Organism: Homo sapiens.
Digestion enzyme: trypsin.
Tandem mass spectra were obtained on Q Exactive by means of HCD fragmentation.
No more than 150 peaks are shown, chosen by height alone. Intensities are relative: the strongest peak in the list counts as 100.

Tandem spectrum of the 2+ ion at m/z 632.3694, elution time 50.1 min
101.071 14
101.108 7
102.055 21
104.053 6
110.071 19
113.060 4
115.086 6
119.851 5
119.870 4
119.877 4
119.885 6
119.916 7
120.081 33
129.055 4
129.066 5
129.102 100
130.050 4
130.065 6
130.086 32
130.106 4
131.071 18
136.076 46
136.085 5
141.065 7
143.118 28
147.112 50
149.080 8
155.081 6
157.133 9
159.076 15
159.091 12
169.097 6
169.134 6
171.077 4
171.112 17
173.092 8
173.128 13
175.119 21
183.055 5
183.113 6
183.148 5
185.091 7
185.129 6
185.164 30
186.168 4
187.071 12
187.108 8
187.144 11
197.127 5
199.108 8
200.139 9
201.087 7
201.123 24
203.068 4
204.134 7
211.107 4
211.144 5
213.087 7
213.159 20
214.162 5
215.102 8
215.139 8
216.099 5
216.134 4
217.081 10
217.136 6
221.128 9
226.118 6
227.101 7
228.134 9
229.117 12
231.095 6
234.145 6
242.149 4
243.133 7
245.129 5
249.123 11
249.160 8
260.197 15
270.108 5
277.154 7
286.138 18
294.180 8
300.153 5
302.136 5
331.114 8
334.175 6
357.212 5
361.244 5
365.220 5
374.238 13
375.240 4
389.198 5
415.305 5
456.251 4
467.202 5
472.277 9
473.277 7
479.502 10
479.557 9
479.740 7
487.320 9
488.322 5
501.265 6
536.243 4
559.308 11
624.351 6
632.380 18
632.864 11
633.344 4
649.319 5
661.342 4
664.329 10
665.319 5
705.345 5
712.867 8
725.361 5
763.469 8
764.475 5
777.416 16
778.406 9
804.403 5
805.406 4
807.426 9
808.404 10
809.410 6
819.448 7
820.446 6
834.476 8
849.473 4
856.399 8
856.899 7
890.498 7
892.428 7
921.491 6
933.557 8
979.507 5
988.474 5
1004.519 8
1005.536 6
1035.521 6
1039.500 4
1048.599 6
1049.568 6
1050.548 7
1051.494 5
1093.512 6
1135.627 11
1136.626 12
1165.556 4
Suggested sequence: KSDGIYIINLK (very high)
Modified residues: none
Formula: C58H98N14O17
Cleavages seen: 8 of 10
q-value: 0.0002
Observed mass: 1262.724 Da
Residues the ladder does not order: D3-I5
Labelled peaks:
- 101.108: a1
- 129.102: y1-H2O
- 130.086: y1-NH3
- 136.076: Y immonium
- 147.112: y1
- 199.108: b2-NH3
- 216.134: b2
- 260.197: y2
- 286.138: int(DGI)
- 334.175: int(GIY)
- 357.212: y3-NH3
- 374.238: y3
- 375.240: y3 13C
- 487.320: y4
- 488.322: y4 13C
- 501.265: b5
- 559.308: b10(2+)
- 664.329: b6
- 763.469: y6
- 764.475: y6 13C
- 777.416: b7
- 890.498: b8
- 1048.599: y9
- 1135.627: y10
- 1136.626: y10 13C